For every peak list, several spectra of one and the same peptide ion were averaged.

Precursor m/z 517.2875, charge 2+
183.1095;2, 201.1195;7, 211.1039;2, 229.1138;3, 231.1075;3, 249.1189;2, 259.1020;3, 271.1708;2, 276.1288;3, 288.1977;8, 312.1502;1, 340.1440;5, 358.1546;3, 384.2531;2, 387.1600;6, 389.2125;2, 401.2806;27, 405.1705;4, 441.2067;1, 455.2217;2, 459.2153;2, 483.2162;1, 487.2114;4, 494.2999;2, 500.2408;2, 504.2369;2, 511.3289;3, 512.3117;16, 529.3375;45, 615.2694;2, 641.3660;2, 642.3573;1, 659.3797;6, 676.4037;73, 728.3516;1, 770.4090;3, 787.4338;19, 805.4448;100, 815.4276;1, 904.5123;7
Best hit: EVEFQLIR
Estimated probability: 99%
Alternatives: nothing close
Modified residues: none | Formula: C47H76N12O14 | Calculated mass: 1032.5604 Da | Cleavages seen: 6 of 7 | Order not fixed by the main ion series: I7-R8
Explained peaks: y6+ (805.4448); y5+ (676.4037); y4+ (529.3375); y3+ (401.2806); y6-H2O+ (787.4338); y4-NH3+ (512.3117); y2+ (288.1977); a2+ (201.1195); y7+ (904.5123); internal EFQ-H2O (387.1600); y5-NH3+ (659.3797); b3-H2O+ (340.1440); internal EFQ (405.1705); b4-H2O+ (487.2114); internal FQ (276.1288); b3+ (358.1546); b2+ (229.1138); y4-H2O+ (511.3289); b5-H2O+ (615.2694); b2-H2O+ (211.1039); y2-NH3+ (271.1708); y3-NH3+ (384.2531); internal FQL (389.2125); internal VEFQ (504.2369); b6-H2O+ (728.3516)

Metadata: Taxon: Zea mays. The experiment used CID for fragmentation.